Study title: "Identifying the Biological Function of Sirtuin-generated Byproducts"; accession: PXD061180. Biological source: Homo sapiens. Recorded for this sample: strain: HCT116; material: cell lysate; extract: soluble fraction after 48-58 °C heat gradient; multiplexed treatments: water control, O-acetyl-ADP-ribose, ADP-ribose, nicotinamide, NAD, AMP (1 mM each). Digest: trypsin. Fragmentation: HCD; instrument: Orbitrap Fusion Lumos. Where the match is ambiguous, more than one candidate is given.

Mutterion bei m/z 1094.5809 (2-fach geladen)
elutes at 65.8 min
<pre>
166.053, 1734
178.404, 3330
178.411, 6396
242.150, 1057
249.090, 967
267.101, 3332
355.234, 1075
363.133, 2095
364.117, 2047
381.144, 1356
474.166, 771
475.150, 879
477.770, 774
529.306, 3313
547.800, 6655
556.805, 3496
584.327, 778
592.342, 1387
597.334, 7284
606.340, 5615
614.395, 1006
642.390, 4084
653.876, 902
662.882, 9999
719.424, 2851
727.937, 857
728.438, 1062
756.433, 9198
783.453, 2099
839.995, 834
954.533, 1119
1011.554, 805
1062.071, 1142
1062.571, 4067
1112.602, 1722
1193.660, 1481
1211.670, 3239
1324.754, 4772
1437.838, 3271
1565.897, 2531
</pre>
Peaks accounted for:
mz,ion
166.05,y1
242.15,internal LQ
249.09,y2-H2O
267.10,y2
355.23,internal LLQ
363.13,y3-H2O
364.12,y3-NH3
381.14,y3
529.31,b2
547.80,b8-H2O++
556.81,b8++
597.33,b9-H2O++
606.34,b9++
614.40,a3
642.39,b3
653.88,b10-H2O++
662.88,b10++
719.42,b11++
728.44,a4
756.43,b4
783.45,b12++
840.00,b13++
954.53,b6
1011.55,b7
1112.60,b8
1193.66,b9-H2O
1211.67,b9
1324.75,b10
1437.84,b11
1565.90,b12
Peptide call: [TMTpro]-SHINPTGTVLLQLENTM[Oxidation] (0.99)
PTMs: a TMTpro tag on the N-terminus and oxidation on M17
Chemical formula: C88[13C]7H159N23[15N]2O31S
Monoisotopic mass: 2187.1530 Da
Precursor error: -2.6 ppm
Backbone bonds with an ion: 14 of 16
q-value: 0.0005
Precursor neutral mass: 2187.147 Da
Peptide ends: one end was not made by the enzyme